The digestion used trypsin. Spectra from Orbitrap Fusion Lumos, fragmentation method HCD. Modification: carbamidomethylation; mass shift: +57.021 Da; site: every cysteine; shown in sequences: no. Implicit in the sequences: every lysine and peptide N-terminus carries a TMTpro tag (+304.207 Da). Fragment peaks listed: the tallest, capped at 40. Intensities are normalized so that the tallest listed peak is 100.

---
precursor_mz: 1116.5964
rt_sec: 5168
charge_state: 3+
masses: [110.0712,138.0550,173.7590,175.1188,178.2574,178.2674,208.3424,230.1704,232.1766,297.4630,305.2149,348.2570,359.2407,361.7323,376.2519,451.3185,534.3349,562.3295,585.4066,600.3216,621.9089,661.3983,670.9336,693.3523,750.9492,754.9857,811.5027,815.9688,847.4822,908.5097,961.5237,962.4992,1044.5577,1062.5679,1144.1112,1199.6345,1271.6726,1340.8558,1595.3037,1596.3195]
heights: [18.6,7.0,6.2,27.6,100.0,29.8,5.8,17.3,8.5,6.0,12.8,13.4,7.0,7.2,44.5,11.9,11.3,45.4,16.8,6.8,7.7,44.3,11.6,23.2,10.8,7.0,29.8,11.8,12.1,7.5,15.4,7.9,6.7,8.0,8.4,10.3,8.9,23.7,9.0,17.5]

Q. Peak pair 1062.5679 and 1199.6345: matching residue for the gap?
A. Taking the difference yields 137.0666, in agreement with histidine (H), residue mass 137.0589.

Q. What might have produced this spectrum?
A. AWVWNTHADFADECPKPELLAIR
How sure: fairly high
Not ruled out: none close

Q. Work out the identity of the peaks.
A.
mz,ion
562.3295,b2
376.2519,b1
661.3983,b3
811.5027,y7
175.1188,y1
1340.8558,y9
693.3523,b9 2+
110.0712,imm(H)
585.4066,y5
961.5237,b5
348.2570,a1
305.2149,intact tag
847.4822,b4
670.9336,y9 2+
534.3349,a2
750.9492,y10 2+
1199.6345,b7
1062.5679,b6
908.5097,y13 2+
359.2407,y3
600.3216,b7 2+
1044.5577,b6-H2O

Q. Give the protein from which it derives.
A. Ran-specific GTPase-activating protein (Ranbp1, P34022), residues 119 to 141.

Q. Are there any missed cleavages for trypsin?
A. No.

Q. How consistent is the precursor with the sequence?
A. The calculated m/z is 1116.5879, so the error is +7.6 ppm.